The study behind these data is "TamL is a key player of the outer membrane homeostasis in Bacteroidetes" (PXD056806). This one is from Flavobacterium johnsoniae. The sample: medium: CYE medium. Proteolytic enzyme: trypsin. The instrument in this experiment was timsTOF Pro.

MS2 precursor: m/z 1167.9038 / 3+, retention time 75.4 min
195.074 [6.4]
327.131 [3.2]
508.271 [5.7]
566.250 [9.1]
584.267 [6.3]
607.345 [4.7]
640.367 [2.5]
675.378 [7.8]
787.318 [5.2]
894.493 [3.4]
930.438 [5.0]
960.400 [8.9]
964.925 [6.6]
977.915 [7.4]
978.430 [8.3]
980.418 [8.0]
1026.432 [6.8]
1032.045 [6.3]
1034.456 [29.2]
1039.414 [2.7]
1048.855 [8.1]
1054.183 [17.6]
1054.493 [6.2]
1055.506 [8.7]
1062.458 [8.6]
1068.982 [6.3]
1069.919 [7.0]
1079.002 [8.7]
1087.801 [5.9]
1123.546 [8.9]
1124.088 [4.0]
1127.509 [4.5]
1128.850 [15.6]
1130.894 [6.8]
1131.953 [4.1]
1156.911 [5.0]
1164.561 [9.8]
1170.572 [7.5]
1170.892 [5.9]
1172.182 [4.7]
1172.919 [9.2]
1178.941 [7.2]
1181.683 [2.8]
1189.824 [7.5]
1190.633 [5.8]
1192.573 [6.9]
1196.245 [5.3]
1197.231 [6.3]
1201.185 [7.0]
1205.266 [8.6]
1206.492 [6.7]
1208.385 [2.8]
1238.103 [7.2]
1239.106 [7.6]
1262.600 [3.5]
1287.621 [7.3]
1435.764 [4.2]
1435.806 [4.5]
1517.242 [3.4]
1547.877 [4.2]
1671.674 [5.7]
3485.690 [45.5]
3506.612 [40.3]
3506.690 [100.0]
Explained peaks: 508.271 [y4] | 607.345 [y5] | 894.493 [y8] | 1547.877 [y15] | 327.131 [b3] | 584.267 [b6] | 977.915 [b19²⁺] | 1034.456 [b20²⁺] | 195.074 [b2-NH3] | 566.250 [b6-H2O] | 787.318 [b8-NH3] | 1068.982 [b21-H2O²⁺]
Putative IDs: {"NPDGSIGYNAHMPSNDQGVISPTAAISSIVYTPK": "about even, 60%"}
Neutral mass: 3500.690 Da